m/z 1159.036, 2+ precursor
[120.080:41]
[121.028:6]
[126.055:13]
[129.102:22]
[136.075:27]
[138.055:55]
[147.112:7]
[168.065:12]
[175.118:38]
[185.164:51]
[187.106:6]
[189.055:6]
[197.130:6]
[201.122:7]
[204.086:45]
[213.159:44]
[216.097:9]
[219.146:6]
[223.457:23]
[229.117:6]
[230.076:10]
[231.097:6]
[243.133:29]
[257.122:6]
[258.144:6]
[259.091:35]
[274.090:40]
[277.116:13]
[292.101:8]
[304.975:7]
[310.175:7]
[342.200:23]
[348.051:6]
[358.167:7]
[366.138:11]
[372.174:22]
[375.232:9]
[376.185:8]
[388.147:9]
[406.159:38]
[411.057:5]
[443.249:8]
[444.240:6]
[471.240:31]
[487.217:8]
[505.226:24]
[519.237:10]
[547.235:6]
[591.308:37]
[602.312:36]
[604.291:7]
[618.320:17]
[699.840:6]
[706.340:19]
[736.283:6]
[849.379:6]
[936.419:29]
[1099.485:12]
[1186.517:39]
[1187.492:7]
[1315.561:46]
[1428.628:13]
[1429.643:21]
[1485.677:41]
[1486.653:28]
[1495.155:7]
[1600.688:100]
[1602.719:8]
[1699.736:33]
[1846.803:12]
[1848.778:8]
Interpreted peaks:
| m/z | ion |
|---|---|
| 175.12 | y1 +R |
| 375.23 | y3 +SL |
| 591.31 | y5 +SE |
| 706.34 | y6 +D |
| 936.42 | y8 +TE |
| 1099.49 | y9 +Y |
| 1186.52 | y10 +S |
| 1315.56 | y11 +E |
| 1428.63 | y12 +L |
| 1485.68 | y13 +G |
| 1600.69 | y14 +N[Deamidated] |
| 1699.74 | y15 +V |
| 1846.80 | y16 +F |
| 213.16 | b2 +VI |
| 342.20 | b3 +E |
| 471.24 | b4 +E |
| 618.32 | b5 +F |
| 185.16 | a2 |
| 443.25 | a4 |
| 201.12 | internal SL |
| 231.10 | internal TE |
| 243.13 | internal IE |
| 259.09 | internal EE |
| 277.12 | internal EF |
| 372.17 | internal IEE |
| 376.19 | internal EFV |
| 388.15 | internal EEF-H2O |
| 406.16 | internal EEF |
| 505.23 | internal EEFV |
| 120.08 | imm(F) |
| 136.08 | imm(Y) |
| 1429.64 | y12 isotope |
Best hit: VIEEFVN[Deamidated]GLESYTEDSESLR (prob. 95%)
Formula: C100H153N23O40
Matched intensity: 65%
Backbone bonds with an ion: 15 of 19
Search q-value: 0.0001
Organism: Mus musculus
Measured neutral mass: 2316.057 Da
Order not fixed by the main ion series: V1-I2, T13-E14, S16-E17, S18-L19

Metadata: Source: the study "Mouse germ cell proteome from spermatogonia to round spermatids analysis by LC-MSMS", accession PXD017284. The specimen is from Mus musculus. Sample conditions: material: male germ cells; fraction: fraction 1. enzyme=trypsin. Spectra from Q Exactive HF, fragmentation method HCD.